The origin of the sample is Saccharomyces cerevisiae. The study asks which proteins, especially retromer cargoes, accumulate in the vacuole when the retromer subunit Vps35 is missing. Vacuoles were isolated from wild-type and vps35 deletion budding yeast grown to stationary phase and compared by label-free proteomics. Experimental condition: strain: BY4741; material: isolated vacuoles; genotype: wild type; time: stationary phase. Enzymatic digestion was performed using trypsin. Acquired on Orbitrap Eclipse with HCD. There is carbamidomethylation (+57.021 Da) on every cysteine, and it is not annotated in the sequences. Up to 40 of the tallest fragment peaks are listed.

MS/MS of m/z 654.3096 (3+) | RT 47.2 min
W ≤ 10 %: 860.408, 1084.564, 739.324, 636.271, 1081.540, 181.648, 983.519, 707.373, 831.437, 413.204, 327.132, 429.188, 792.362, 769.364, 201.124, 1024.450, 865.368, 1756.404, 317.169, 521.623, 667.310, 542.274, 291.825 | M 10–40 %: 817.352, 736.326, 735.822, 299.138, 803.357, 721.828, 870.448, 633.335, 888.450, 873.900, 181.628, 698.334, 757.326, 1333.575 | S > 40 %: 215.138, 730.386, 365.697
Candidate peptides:
* GQDFHIAGESYAGHYIPV [90%]
Molecular formula: C90H125N23O27; Theoretical neutral mass: 1959.9115 Da; Precursor mass error: -2.3 ppm; Explained intensity: 42%; Cleavages seen: 6 of 17; Protein match: Carboxypeptidase Y (PRC1, P00729); Taxon: Saccharomyces cerevisiae
Peak identities: {"215.138": "y2", "429.188": "internal-YAGH", "698.334": "b6", "735.822": "b14^2", "736.326": "b14^2 isotope", "769.364": "b7", "817.352": "b15^2", "865.368": "b16-17^2", "873.900": "b16^2", "1024.450": "b10-18", "1333.575": "b13"}